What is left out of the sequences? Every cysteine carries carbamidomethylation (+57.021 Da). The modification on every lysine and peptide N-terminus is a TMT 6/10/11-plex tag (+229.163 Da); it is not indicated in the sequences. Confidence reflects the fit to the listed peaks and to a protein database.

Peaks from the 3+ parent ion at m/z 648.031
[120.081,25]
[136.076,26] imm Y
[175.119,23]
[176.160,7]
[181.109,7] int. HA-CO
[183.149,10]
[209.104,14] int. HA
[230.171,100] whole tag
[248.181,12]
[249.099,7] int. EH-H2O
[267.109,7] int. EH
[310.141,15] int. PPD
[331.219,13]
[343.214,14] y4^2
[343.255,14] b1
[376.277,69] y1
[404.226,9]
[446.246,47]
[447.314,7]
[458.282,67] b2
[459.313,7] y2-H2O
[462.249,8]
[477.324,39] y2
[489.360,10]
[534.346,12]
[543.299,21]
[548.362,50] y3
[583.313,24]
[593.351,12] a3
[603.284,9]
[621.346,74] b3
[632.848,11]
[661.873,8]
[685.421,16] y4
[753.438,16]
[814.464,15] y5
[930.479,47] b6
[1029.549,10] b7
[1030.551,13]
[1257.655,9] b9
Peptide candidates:
#1 IDYPPDVVEHATK - very high, 99%
Chemical formula: C83[13C]8H142N18[15N]2O26; Calculated monoisotopic mass: 1941.0613 Da; Bond coverage: 10 of 12; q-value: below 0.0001; Protein match: Inter-alpha-trypsin inhibitor heavy chain H5 (Itih5, Q8BJD1); Neutral mass: 1941.071 Da

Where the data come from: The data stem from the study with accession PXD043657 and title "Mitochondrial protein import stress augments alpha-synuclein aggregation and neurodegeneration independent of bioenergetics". The material is from Mus musculus. Mouse model of Parkinson disease expressing A53T alpha-synuclein was compared with the same model carrying a mild mitochondrial protein import clogger (Ant1 mutant). Detergent-insoluble fractions of spinal cord were analysed by TMT proteomics to find co-aggregating mitochondrial proteins. Conditions of this sample: material: spinal cord, Triton X-100 insoluble fraction; extract: 0.5% Triton X-100 insoluble fraction. For digestion, trypsin was used. Spectra from Orbitrap Fusion Lumos.